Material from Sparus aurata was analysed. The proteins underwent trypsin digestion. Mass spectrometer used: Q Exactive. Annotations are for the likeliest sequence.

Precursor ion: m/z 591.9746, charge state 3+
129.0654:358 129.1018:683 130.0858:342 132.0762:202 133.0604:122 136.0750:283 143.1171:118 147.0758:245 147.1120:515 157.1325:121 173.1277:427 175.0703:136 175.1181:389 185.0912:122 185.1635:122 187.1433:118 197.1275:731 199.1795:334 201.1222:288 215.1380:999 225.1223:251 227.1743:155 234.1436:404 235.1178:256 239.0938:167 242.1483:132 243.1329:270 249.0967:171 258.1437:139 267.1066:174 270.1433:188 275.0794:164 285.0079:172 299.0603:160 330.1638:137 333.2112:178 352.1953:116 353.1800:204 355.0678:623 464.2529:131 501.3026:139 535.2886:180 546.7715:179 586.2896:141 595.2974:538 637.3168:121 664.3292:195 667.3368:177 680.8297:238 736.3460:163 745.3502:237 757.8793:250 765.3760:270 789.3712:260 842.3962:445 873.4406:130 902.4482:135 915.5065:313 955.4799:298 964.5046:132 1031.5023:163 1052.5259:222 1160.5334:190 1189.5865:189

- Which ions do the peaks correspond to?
  129.1018 [y1-H2O+], 130.0858 [y1-NH3+], 147.1120 [y1+], 215.1380 [a2+], 225.1223 [b2-H2O+], 234.1436 [y2+], 243.1329 [b2+], 333.2112 [y3+], 352.1953 [internal TIH], 353.1800 [b3-H2O+], 464.2529 [y4+], 535.2886 [y5+], 586.2896 [precursor-NH3+++], 595.2974 [y11++], 664.3292 [y6+], 757.8793 [y14-NH3++], 765.3760 [y7+], 1052.5259 [y10+], 1189.5865 [y11+]

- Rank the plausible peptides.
  EIQTIHSSLTEAMVSK, probability 99%

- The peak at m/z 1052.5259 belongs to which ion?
  Assignment for m/z 1052.5259: y10+, i.e. the last 10 residues (SSLTEAMVSK), charge 1+.